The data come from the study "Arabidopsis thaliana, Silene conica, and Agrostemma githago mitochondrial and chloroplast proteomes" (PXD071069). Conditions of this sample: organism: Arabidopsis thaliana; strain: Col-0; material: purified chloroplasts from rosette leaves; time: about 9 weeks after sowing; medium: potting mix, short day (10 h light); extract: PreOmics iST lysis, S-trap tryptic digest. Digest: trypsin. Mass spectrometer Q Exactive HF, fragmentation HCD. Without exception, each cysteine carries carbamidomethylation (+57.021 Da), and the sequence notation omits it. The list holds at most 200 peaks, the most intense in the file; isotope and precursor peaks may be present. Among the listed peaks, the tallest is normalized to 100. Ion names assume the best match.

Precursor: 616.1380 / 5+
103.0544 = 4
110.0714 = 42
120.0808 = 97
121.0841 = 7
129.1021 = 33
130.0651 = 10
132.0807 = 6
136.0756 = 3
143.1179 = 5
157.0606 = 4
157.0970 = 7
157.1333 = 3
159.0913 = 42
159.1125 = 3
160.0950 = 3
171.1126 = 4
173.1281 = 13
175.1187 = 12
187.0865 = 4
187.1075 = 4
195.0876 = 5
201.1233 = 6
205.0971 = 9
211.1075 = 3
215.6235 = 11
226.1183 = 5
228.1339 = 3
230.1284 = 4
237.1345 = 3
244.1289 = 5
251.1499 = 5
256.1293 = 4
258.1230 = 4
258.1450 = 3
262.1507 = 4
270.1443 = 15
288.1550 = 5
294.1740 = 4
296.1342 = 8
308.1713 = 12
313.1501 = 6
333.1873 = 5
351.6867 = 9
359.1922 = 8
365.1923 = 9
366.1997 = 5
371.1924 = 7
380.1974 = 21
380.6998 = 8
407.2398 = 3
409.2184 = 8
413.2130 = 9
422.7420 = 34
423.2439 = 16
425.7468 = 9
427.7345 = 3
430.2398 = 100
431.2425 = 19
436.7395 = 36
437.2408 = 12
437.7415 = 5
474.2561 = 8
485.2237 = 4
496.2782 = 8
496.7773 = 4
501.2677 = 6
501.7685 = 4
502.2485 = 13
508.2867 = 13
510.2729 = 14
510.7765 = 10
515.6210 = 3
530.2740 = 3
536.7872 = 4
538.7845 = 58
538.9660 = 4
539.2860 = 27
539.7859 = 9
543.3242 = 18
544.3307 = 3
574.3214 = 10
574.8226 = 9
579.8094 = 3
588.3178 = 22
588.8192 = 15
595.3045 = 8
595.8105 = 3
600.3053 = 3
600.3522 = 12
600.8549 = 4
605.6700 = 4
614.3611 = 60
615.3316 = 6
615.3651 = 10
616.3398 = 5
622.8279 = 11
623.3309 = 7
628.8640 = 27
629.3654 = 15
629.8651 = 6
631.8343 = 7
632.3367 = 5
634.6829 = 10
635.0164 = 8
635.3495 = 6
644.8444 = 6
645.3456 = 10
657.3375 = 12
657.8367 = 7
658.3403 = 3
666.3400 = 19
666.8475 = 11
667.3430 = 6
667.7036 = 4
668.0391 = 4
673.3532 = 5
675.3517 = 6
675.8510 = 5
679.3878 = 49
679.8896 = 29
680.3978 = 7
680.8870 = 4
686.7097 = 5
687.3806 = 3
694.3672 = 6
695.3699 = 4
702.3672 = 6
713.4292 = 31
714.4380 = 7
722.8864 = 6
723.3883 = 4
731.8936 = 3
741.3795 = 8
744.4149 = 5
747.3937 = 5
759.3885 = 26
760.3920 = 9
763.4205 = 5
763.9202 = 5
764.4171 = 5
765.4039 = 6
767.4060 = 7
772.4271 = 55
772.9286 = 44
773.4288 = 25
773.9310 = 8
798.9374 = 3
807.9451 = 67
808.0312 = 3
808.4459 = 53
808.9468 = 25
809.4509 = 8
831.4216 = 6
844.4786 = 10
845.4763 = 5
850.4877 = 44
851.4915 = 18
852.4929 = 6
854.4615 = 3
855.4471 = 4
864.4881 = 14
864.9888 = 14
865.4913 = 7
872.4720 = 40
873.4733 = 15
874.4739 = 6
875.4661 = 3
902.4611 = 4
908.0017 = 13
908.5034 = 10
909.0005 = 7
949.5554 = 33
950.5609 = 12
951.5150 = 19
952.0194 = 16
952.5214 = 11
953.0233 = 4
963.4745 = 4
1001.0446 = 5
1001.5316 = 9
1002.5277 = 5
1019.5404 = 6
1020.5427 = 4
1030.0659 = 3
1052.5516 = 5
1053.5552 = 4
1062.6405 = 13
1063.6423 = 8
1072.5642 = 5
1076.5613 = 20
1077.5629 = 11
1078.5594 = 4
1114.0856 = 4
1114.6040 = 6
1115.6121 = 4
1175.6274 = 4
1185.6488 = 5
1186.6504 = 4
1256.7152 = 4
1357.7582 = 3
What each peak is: 175.12 = y(1) +R, 262.15 = y(2) +S, 333.19 = y(3) +A, 430.24 = y(4) +P, 215.62 = y(4)(2+), 543.32 = y(5) +I, 614.36 = y(6) +A, 713.43 = y(7) +V, 850.49 = y(8) +H, 425.75 = y(8)(2+), 949.56 = y(9) +V, 1062.64 = y(10) +L, 600.35 = y(11)(2+) +H, 1256.72 = y(12) +G, 628.86 = y(12)(2+), 1357.76 = y(13) +T, 679.39 = y(13)(2+), 772.43 = y(14)(2+) +W, 807.95 = y(15)(2+) +A, 538.97 = y(15)(3+), 864.49 = y(16)(2+) +L, 908.00 = y(17)(2+) +S, 605.67 = y(17)(3+), 951.52 = y(18)(2+) +S, 634.68 = y(18)(3+), 1001.04 = y(19)(2+) +V, 667.70 = y(19)(3+), 686.71 = y(20)(3+) +G, 228.13 = b(2) +LN, 365.19 = b(3) +H, 502.25 = b(4) +H, 308.17 = b(5)(2+) +L, 702.37 = b(6) +S, 351.69 = b(6)(2+), 759.39 = b(7) +G, 380.20 = b(7)(2+), 872.47 = b(8) +L, 436.74 = b(8)(2+), 1019.54 = b(9) +F, 510.27 = b(9)(2+), 1076.56 = b(10) +G, 538.78 = b(10)(2+), 1175.63 = b(11) +V, 588.32 = b(11)(2+), 631.83 = b(12)(2+) +S, 675.35 = b(13)(2+) +S, 731.89 = b(14)(2+) +L, 767.41 = b(15)(2+) +A, 1114.09 = b(21)(2+), 413.21 = y(4)-17, 763.42 = y(14)-18(2+), 798.94 = y(15)-18(2+), 211.11 = b(2)-17, 485.22 = b(4)-17, 741.38 = b(7)-18, 371.19 = b(7)-18(2+), 854.46 = b(8)-18, 855.45 = b(8)-17, 427.73 = b(8)-18(2+), 1001.53 = b(9)-18, 501.27 = b(9)-18(2+), 530.27 = b(10)-17(2+), 579.81 = b(11)-17(2+), 622.83 = b(12)-18(2+), 666.34 = b(13)-18(2+), 722.89 = b(14)-18(2+), 902.46 = b(17)-17(2+), 474.26 = a(4), 844.48 = a(8), 129.10 = internal GV-28, 143.12 = internal GL-28, 157.10 = internal GV, 159.11 = internal VS-28, 171.11 = internal GL, 173.13 = internal LS-28, 187.11 = internal VS, 195.09 = internal GH, 201.12 = internal LS, 205.10 = internal FG, 226.12 = internal GVS-18, 230.13 = internal AW-28, 237.13 = internal VH, 244.13 = internal GVS, 251.15 = internal HL, 256.13 = internal PAS, 258.12 = internal AW, 258.15 = internal LSG, 270.14 = internal SSL-18, 288.16 = internal SSL, 296.13 = internal TGH, 359.19 = internal SSLA, 407.24 = internal GHLV, 409.22 = internal TGHL, 110.07 = immonium H, 120.08 = immonium F, 159.09 = immonium W, 121.08 = immonium F isotope, 160.10 = immonium W isotope, 380.70 = b(7)(2+) isotope, 431.24 = y(4) isotope, 437.24 = b(8)(2+) isotope, 437.74 = b(8)(2+) 2nd isotope, 501.77 = b(9)-18(2+) isotope, 510.78 = b(9)(2+) isotope, 539.29 = b(10)(2+) isotope, 539.79 = b(10)(2+) 2nd isotope, 544.33 = y(5) isotope, 588.82 = b(11)(2+) isotope, 600.85 = y(11)(2+) isotope, 615.37 = y(6) isotope, 623.33 = b(12)-18(2+) isotope, 629.37 = y(12)(2+) isotope, 629.87 = y(12)(2+) 2nd isotope, 632.34 = b(12)(2+) isotope, 635.02 = y(18)(3+) isotope, 635.35 = y(18)(3+) 2nd isotope, 666.85 = b(13)-18(2+) isotope, 667.34 = b(13)-18(2+) 2nd isotope, 668.04 = y(19)(3+) isotope, 675.85 = b(13)(2+) isotope, 679.89 = y(13)(2+) isotope, 680.40 = y(13)(2+) 2nd isotope, 714.44 = y(7) isotope, 723.39 = b(14)-18(2+) isotope, 760.39 = b(7) isotope, 763.92 = y(14)-18(2+) isotope, 764.42 = y(14)-18(2+) 2nd isotope, 772.93 = y(14)(2+) isotope, 773.43 = y(14)(2+) 2nd isotope, 773.93 = y(14)(2+) 3rd isotope, 808.45 = y(15)(2+) isotope, 808.95 = y(15)(2+) 2nd isotope, 809.45 = y(15)(2+) 3rd isotope, 845.48 = a(8) isotope, 851.49 = y(8) isotope, 852.49 = y(8) 2nd isotope, 864.99 = y(16)(2+) isotope, 865.49 = y(16)(2+) 2nd isotope, 873.47 = b(8) isotope, 874.47 = b(8) 2nd isotope, 908.50 = y(17)(2+) isotope, 909.00 = y(17)(2+) 2nd isotope, 950.56 = y(9) isotope, 952.02 = y(18)(2+) isotope, 952.52 = y(18)(2+) 2nd isotope, 953.02 = y(18)(2+) 3rd isotope, 1002.53 = b(9)-18 isotope, 1020.54 = b(9) isotope, 1063.64 = y(10) isotope, 1077.56 = b(10) isotope, 1078.56 = b(10) 2nd isotope
Top hit: LNHHLSGLFGVSSLAWTGHLVHVAIPASR (99%)
Explained intensity: 87%
Cleavages seen: 27 of 28
Precursor neutral mass: 3075.654 Da
Residues the ladder does not order: L1-N2